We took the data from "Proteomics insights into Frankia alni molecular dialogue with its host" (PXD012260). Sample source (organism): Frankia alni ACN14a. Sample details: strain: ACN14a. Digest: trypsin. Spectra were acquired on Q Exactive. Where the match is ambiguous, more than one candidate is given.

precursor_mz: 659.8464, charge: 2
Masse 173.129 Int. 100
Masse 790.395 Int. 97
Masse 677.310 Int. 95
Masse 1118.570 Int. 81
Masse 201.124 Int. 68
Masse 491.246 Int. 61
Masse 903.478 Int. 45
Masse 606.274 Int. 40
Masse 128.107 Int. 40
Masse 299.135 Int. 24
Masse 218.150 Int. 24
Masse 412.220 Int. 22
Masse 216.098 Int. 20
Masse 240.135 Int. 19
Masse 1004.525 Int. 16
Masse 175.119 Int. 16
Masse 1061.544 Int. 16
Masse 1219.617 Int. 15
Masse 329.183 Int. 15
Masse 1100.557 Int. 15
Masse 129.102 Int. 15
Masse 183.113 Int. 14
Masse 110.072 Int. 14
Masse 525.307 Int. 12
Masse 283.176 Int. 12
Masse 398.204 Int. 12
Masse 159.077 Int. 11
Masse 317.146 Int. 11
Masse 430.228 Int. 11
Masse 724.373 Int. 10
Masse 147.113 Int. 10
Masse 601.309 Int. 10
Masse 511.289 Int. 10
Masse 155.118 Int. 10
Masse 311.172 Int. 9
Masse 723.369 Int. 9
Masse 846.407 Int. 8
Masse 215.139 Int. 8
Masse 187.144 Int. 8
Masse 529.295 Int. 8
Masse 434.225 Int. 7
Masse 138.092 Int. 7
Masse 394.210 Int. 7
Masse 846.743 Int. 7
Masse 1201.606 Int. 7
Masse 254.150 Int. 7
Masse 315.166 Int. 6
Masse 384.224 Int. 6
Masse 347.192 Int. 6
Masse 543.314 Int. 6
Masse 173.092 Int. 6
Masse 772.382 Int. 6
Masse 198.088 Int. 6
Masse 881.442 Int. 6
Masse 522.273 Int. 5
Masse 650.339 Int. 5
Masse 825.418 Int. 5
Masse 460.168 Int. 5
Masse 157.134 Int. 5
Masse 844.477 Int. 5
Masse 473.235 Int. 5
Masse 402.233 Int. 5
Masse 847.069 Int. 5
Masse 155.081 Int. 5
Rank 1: VTGGTLLADGSEAK
Match probability: 99%
Mods: none | Chemical formula: C55H95N15O22 | Calculated mass: 1317.6776 Da | Error: +0.5 ppm | Explained intensity: 76% | Cleavages seen: 13 of 13 | From protein: MutT-like protein (FRAAL4301, Q0RHT0) | Location: 108-121 | Taxon: Frankia alni | Neutral mass: 1317.678 Da
Identified fragments:
y1-18: 129.102
y1: 147.113
int TG: 159.077
a2: 173.129
b2-18: 183.113
int TL-28: 187.144
int TGG-18: 198.088
b2: 201.124
int TL: 215.139
int TGG: 216.098
y2: 218.150
b3-18: 240.135
b4: 315.166
int TGGT: 317.146
y3-18: 329.183
y3: 347.192
b5-18: 398.204
y4: 434.225
y5-18: 473.235
y5: 491.246
b6-18: 511.289
y11-18^2: 522.273
b6: 529.295
y13-18^2: 601.309
y6: 606.274
y7: 677.310
y8-18: 772.382
y8: 790.395
y9: 903.478
y10: 1004.525
y11: 1061.544
y12-18: 1100.557
y12: 1118.570
y13-18: 1201.606
y13: 1219.617